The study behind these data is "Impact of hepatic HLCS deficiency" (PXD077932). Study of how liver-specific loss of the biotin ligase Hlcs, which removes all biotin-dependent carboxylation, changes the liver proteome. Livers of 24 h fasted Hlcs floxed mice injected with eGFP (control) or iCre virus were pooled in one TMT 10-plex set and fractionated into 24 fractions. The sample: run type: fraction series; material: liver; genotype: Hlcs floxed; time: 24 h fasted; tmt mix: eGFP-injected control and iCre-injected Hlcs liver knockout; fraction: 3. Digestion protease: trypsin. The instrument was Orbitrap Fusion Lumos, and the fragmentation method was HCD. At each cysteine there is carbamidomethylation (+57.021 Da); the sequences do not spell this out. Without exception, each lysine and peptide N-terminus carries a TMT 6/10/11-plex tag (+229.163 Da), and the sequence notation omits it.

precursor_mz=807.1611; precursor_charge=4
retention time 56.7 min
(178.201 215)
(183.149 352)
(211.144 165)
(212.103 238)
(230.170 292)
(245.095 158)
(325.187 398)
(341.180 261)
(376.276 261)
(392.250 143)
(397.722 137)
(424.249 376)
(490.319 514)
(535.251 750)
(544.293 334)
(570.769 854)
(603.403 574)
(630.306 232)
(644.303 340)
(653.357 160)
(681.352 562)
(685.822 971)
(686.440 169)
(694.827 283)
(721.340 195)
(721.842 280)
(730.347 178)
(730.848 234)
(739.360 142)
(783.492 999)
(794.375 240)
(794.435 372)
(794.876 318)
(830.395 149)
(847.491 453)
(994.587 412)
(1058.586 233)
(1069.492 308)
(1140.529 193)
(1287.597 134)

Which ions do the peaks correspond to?
y5-CH4SO = 783.492, b10-H2O++ = 685.822, b8++ = 570.769, b7++ = 535.251, y3 = 603.403, b4 = 681.352, y2 = 490.319, y5 = 847.491, y7-CH4SO = 994.587, int. PIN = 325.187, y5++ = 424.249, b5 = 794.435, int. PI-CO = 183.149, b9++ = 644.303, b3 = 544.293, b12++ M+1 = 794.876, b7 = 1069.492, tag ion = 230.170, b10++ = 694.827, b11-H2O++ M+1 = 721.842, y1 = 376.276, b4++ = 341.180, b12++ = 794.375, int. NP = 212.103, b11++ M+1 = 730.848, y7 = 1058.586, b11-H2O++ = 721.340, b8 = 1140.529, b11++ = 730.347, y4-CH4SO = 686.440, int. PI = 211.144, a4 = 653.357, int. PM[+15.9949] = 245.095, y5-CH4SO++ = 392.250, b5++ = 397.722, b9 = 1287.597

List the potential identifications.
EANHLCDAFTAQAGQPINPNPM[+15.9949]LNK
Est. probability: 99%

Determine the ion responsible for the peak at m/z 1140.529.
The peak at m/z 1140.529 is the ion b8, which here means the first 8 residues (EANHLCDA), charge 1+.

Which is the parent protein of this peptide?
Cytochrome P450 2D9 (Cyp2d9, P11714), residues 159 to 183.